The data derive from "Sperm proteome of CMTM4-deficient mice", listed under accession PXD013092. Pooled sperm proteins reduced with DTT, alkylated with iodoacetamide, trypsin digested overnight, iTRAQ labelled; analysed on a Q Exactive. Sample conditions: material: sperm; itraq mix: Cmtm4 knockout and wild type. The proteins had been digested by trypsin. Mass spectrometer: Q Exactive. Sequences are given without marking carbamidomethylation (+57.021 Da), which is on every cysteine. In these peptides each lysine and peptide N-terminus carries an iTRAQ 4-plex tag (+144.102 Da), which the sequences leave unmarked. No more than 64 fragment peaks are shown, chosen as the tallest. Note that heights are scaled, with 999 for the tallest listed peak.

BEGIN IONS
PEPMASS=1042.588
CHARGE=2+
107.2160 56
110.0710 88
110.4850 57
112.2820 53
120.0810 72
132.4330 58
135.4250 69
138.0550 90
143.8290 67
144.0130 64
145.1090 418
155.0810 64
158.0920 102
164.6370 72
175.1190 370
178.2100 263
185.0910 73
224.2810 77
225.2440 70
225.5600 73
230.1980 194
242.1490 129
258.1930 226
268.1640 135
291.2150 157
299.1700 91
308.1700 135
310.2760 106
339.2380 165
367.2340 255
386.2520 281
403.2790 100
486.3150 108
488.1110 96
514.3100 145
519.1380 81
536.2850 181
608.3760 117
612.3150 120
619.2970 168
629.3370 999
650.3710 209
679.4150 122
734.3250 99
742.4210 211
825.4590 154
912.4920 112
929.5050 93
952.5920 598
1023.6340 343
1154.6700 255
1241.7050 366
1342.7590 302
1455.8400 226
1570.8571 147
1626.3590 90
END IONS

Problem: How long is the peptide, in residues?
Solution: 18 residues.

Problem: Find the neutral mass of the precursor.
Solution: Using (m/z − 1.00728) × 2, the mass is 2083.161 Da.

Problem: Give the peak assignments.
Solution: y1 at 175.1190, y9 at 952.5920, y10 at 1023.6340, y11 at 1154.6700, y12 at 1241.7050, y13 at 1342.7590, y14 at 1455.8400, y15 at 1570.8571, b1 at 258.1930, b2 at 386.2520, b3 at 514.3100, b4 at 629.3370, b5 at 742.4210, y1-NH3 at 158.0920, b4-NH3 at 612.3150, b6-H2O at 825.4590, b7-H2O at 912.4920, a1 at 230.1980, a3 at 486.3150, int(PG) at 155.0810, int(IQ) at 242.1490, int(PGL) at 268.1640, int(QAV) at 299.1700, int(PGLV) at 367.2340, int(PGLVIQ) at 608.3760, whole tag at 145.1090

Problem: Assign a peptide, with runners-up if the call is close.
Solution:
1. LQQDLTSMAPGLVIQAVR (prob. 99%)

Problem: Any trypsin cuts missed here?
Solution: There are none.

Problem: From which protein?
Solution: Erlin-2 (Erlin2, Q8BFZ9), residues 152 to 169.

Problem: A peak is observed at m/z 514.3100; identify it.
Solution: It is b3 at m/z 514.3100: the first 3 residues (LQQ), charge 1+.